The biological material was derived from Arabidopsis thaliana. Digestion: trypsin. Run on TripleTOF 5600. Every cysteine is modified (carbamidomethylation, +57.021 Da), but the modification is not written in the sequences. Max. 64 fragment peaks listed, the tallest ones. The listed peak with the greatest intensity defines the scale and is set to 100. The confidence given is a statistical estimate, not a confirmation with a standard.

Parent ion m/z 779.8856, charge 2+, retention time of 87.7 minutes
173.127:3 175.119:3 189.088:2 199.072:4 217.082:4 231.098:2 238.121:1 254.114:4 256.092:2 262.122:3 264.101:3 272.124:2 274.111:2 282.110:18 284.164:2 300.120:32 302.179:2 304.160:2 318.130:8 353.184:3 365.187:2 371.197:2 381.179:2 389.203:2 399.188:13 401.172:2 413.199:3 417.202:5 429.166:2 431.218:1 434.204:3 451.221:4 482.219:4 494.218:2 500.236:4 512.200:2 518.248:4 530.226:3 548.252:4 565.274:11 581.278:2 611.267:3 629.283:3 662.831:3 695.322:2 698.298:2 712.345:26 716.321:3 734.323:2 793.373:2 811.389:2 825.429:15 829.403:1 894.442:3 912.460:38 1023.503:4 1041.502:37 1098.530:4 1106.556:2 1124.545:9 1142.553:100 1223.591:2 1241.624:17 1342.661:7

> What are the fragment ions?
y9 (1142.55); y7 (912.46); y8 (1041.50); b3-H2O (300.12); y5 (712.35); y10 (1241.62); y6 (825.43); b4-H2O (399.19); y4 (565.27); y9-H2O (1124.55); b3 (318.13); y11 (1342.66); b4 (417.20); b2 (217.08); y8-H2O (1023.50); b5 (518.25); y4-NH3 (548.25); b2-H2O (199.07); b5-H2O (500.24); y11-H2O++ (662.83); y7-H2O (894.44); y1 (175.12); b7-H2O (716.32); b6-H2O (629.28); y3-NH3 (434.20); a2 (189.09); TE internal (231.10); y5-NH3 (695.32); y10-H2O (1223.59); a4 (389.20); y2 (304.16); b7 (734.32); TVTE internal (431.22); b8-H2O (829.40)

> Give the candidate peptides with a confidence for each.
DTTVTESIFNFER (firm)

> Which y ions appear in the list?
y1, y2, y4, y5, y6, y7, y8, y9, y10 and y11.

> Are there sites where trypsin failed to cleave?
Zero missed sites.